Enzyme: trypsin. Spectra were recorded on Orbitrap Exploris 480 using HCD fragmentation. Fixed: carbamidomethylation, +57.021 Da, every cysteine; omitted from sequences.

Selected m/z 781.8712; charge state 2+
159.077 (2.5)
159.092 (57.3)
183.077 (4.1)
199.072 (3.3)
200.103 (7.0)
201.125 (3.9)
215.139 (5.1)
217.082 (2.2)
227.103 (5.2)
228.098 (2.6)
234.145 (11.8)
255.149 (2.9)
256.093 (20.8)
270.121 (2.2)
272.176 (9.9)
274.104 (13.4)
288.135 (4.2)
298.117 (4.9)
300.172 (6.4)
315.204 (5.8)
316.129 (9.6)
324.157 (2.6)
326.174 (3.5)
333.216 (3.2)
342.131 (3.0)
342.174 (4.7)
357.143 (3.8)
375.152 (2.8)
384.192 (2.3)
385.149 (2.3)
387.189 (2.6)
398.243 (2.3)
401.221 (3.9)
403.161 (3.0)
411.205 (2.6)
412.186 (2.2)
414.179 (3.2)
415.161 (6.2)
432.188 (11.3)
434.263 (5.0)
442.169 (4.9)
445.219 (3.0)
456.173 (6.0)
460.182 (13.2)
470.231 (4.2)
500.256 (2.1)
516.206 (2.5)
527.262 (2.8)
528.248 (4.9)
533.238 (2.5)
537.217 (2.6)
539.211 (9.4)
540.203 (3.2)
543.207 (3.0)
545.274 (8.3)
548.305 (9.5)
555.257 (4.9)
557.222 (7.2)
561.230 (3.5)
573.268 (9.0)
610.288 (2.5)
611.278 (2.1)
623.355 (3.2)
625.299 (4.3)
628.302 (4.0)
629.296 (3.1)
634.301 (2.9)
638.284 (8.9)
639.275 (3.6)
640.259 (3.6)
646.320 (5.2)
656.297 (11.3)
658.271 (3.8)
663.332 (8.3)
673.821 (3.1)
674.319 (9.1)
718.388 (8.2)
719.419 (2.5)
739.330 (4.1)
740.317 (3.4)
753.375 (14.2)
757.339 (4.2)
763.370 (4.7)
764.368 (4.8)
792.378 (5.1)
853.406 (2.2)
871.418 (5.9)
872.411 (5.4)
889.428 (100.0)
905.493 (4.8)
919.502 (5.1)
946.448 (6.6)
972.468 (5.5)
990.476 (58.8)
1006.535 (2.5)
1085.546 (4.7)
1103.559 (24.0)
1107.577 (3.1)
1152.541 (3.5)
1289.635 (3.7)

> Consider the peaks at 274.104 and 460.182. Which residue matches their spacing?
That is a gap of 186.078, so it matches tryptophan (W) (residue mass 186.079).

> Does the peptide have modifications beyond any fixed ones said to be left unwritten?
None to report.

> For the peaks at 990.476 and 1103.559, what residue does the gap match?
The gap comes to 113.083. The residue that fits is leucine or isoleucine (L/I), residue mass 113.084.

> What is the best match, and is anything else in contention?
GSEWLTPEDNTVSK (confidence 0.99)

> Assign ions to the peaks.
immonium W at 159.09, int(SE-H2O) at 199.07, int(TV) at 201.13, int(LT) at 215.14, int(SE) at 217.08, int(PE) at 227.10, y2 at 234.15, b3-H2O at 256.09, int(WL-CO) at 272.18, b3 at 274.10, int(EW-CO) at 288.14, int(EW-H2O) at 298.12, int(WL) at 300.17, y3-H2O at 315.20, int(EW) at 316.13, y3 at 333.22, int(PED) at 342.13, int(SEW-H2O) at 385.15, int(WLT) at 401.22, int(SEW) at 403.16, a4 at 432.19, y4 at 434.26, b4-H2O at 442.17, y8++ at 445.22, int(PEDN) at 456.17, b4 at 460.18, a5 at 545.27, y5 at 548.31, b5-H2O at 555.26, int(PEDNT) at 557.22, b5 at 573.27, a6 at 646.32, y6 at 663.33, b6 at 674.32, y7 at 792.38, y8-H2O at 871.42, y8 at 889.43, y9-H2O at 972.47, y9 at 990.48, y10-H2O at 1085.55, y10 at 1103.56, y11 at 1289.64

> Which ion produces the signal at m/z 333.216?
The peak at m/z 333.216 belongs to y3, i.e. the last 3 residues (VSK), charge 1+.

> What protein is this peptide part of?
protein-tyrosine-phosphatase (A0A8R1WPE9), residues 66 to 79.

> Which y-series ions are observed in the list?
y2, y3, y4, y5, y6, y7, y8, y9, y10 and y11.